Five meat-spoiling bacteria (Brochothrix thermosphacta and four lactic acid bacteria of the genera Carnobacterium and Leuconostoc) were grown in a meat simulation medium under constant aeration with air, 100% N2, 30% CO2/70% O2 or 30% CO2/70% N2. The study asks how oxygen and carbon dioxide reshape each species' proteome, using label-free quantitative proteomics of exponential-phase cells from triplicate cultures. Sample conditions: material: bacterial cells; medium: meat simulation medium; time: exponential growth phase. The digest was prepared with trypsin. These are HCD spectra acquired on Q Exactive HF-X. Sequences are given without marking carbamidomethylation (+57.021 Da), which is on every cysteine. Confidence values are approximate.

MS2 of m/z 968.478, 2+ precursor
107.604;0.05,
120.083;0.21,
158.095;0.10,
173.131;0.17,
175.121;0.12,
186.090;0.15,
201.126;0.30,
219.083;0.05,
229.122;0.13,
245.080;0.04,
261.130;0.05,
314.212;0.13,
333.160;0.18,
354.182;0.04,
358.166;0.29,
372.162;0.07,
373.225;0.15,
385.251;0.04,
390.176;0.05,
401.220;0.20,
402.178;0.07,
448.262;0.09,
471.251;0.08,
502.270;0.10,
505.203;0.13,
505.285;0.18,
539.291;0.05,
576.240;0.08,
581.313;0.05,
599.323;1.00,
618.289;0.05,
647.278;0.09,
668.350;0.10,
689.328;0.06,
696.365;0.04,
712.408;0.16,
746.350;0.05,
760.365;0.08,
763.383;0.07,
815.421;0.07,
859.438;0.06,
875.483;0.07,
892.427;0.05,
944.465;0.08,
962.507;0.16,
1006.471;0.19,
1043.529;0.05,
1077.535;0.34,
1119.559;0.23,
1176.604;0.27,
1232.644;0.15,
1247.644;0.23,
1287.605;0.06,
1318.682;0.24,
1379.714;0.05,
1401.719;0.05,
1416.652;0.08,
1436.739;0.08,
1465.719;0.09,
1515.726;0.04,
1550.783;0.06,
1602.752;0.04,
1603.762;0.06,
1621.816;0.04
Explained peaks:
| m/z | ion |
|---|---|
| 175.121 | y1+ +R |
| 401.220 | y3+ +PE |
| 502.270 | y4+ +T |
| 599.323 | y5+ +P |
| 712.408 | y6+ +I |
| 962.507 | y8+ +SY |
| 1077.535 | y9+ +D |
| 1176.604 | y10+ +V |
| 1247.644 | y11+ +A |
| 1318.682 | y12+ +A |
| 1465.719 | y13+ +M(ox) |
| 229.122 | b2+ +ID |
| 358.166 | b3+ +E |
| 471.251 | b4+ +L |
| 618.289 | b5+ +M(ox) |
| 689.328 | b6+ +A |
| 760.365 | b7+ +A |
| 859.438 | b8+ +V |
| 158.095 | y1-NH3+ |
| 581.313 | y5-H2O+ |
| 1401.719 | y13-CH4SO+ |
| 696.365 | b7-CH4SO+ |
| 201.126 | a2+ |
| 219.083 | int M(ox)A |
| 245.080 | int DE |
| 261.130 | int LM(ox) |
| 372.162 | int ELM(ox)-H2O |
| 390.176 | int ELM(ox) |
| 505.203 | int DELM(ox) |
Putative IDs:
* IDELM(ox)AAVDSYIPTPER: high
PTMs: oxidation on M5
Molecular formula: C84H134N20O30S
Calculated mass: 1934.9295 Da
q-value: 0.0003
Source protein: Elongation factor Tu (tuf, A0A1D2KGU1)
Measured neutral mass: 1934.941 Da
Another precursor seems to contribute: TVIANGFIINEFNEPTR, charge 2, m/z 968.02; its peaks: b3+ 314.212, y3+ 373.225, b4+ 385.251, y6+ 763.383, y7+ 892.427, y8+ 1006.471, y9+ 1119.559, y10+ 1232.644, y11+ 1379.714, y12+ 1436.739, y13+ 1550.783, y14+ 1621.816